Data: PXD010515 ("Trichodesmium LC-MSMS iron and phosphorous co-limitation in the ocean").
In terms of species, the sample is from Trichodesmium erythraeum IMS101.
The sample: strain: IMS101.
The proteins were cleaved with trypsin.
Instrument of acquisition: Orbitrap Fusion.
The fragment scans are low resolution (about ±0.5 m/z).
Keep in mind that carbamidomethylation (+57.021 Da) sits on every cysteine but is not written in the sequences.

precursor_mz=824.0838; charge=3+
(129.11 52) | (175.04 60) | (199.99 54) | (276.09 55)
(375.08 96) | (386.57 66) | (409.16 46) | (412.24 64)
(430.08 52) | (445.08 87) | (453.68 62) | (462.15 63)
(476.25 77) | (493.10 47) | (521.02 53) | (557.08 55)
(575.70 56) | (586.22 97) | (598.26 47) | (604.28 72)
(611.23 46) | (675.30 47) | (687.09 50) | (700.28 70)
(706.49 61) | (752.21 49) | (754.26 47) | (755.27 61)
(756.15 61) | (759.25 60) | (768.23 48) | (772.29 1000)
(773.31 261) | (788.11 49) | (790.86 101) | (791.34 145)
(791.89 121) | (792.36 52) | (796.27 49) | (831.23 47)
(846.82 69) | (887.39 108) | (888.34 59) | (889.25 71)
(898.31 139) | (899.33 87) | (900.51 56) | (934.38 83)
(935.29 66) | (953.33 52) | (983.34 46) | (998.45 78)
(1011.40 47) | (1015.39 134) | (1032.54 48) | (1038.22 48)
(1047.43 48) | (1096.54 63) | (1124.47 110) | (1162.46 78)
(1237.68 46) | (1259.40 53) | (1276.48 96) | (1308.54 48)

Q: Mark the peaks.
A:
  175.04 y1
  375.08 y3
  476.25 y4
  604.28 y5
  675.30 y6
  772.29 y7
  887.39 y8
  1015.39 y9
  1162.46 y10
  1276.48 y11
  199.99 b2
  586.22 b6
  700.28 b7
  934.38 b9
  1047.43 b10
  1308.54 b12
  898.31 b16(2+)
  754.26 y7-H2O
  755.27 y7-NH3
  445.08 a5
  773.31 y7 isotope
  888.34 y8 isotope

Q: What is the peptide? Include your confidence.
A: AKDSALNSFIFNFQDPAQTLSR (99%)

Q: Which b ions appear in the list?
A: b2, b6, b7, b9, b10, b12 and b16.

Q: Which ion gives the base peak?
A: m/z: 772.29 | Ion: y7 | Description: the last 7 residues (PAQTLSR), charge 1+

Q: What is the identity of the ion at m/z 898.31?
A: For m/z 898.31, the assignment is b16(2+): the first 16 residues (AKDSALNSFIFNFQDP), charge 2+.